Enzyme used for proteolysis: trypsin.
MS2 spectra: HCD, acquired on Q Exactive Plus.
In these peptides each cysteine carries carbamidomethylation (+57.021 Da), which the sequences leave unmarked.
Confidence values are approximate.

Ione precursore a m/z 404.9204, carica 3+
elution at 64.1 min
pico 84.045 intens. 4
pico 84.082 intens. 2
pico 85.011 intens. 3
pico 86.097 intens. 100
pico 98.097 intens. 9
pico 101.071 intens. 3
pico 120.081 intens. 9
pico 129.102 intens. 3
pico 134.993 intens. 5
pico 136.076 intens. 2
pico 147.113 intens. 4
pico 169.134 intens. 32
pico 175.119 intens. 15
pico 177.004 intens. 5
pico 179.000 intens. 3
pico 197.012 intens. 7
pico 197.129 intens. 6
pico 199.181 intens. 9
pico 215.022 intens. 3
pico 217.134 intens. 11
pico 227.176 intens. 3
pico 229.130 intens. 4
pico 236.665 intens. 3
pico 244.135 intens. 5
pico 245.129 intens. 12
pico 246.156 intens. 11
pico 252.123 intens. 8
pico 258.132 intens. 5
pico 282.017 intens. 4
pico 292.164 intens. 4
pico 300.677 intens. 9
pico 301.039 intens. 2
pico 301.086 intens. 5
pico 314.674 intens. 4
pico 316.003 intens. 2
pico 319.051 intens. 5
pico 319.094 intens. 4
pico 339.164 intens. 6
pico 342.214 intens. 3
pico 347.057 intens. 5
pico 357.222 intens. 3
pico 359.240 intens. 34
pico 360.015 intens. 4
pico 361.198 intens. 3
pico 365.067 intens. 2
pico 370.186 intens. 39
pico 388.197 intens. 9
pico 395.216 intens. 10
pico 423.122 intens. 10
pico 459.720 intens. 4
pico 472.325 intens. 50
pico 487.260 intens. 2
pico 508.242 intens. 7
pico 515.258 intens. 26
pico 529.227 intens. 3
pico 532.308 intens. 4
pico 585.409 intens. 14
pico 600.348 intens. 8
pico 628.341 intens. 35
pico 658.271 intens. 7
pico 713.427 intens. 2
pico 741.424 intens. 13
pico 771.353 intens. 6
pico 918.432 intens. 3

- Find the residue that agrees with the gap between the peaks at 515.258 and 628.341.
  Measured gap 113.083 versus residue mass 113.084: a match to leucine or isoleucine (L/I).

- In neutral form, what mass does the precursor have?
  From (m/z − 1.00728) × 3 we get 1211.739 Da.

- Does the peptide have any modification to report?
  Modifications to report: none.

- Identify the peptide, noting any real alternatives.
  TREQLLILAR (99%)

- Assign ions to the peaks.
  {"84.045": "immonium E-18", "86.097": "immonium L/I", "101.071": "immonium Q", "175.119": "y1", "199.181": "int. LL-28", "227.176": "int. LL", "229.130": "y2-17", "236.665": "y4(2+)", "246.156": "y2", "258.132": "b4(2+)", "314.674": "b5(2+)", "342.214": "y3-17", "359.240": "y3", "472.325": "y4", "487.260": "a4", "515.258": "b4", "585.409": "y5", "600.348": "a5", "628.341": "b5", "713.427": "a6", "741.424": "b6"}

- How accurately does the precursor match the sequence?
  The theoretical value, m/z 404.9189, yields a relative error of +3.6 ppm.